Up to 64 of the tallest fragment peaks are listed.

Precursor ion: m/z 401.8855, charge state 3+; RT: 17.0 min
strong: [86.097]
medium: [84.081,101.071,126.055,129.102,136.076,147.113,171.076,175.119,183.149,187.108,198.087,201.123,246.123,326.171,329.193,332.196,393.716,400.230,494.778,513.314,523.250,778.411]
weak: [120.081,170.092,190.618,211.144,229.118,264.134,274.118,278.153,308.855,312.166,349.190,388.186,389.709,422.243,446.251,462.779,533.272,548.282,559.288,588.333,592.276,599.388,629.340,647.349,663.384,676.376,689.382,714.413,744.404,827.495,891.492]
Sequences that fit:
1. QSPIDLQM[Oxidation]KK: firm
Mods: oxidation on M8
Molecular formula: C51H90N14O17S
Monoisotopic mass: 1202.6329 Da
Precursor error: +1.5 ppm
Matched intensity: 49%
Bond coverage: 6 of 9
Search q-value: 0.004
Peak labels:
| m/z | ion |
|---|---|
| 84.081 | imm(K-NH3) |
| 86.097 | imm(L/I) |
| 101.071 | a1 |
| 129.102 | y1-H2O |
| 147.113 | y1 |
| 198.087 | b2-H2O |
| 326.171 | internal PID |
| 332.196 | y5²⁺ |
| 389.709 | y6²⁺ |
| 422.243 | y3 |
| 446.251 | y7²⁺ |
| 462.779 | y8-CH4SO²⁺ |
| 494.778 | y8²⁺ |
| 523.250 | b5-H2O |
| 533.272 | y4-NH3 |
| 599.388 | y5-CH4SO |
| 663.384 | y5 |
| 714.413 | y6-CH4SO |
| 778.411 | y6 |
| 827.495 | y7-CH4SO |
| 891.492 | y7 |

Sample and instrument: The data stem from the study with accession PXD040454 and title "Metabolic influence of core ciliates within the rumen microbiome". Sample organism: Capra hircus. Experimental condition: material: rumen fluid. The proteins underwent trypsin digestion. The spectra were recorded on Q Exactive HF.